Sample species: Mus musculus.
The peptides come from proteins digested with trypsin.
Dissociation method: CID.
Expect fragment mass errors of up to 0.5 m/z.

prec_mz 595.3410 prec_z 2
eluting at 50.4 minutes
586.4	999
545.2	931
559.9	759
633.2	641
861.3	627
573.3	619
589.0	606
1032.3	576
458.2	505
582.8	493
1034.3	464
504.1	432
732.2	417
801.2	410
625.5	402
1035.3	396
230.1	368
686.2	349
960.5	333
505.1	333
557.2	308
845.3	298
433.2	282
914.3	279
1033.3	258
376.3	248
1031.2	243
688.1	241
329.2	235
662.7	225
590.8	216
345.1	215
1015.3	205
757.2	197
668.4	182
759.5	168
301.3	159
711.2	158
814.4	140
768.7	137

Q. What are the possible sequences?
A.
1. (tmt)-DNTAGILTR	98%

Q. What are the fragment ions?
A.
b1 345.1
b3 559.9
prec-H2O²⁺ 586.4
b5 688.1
b6 801.2
y8 845.3
b7 914.3
b8 1015.3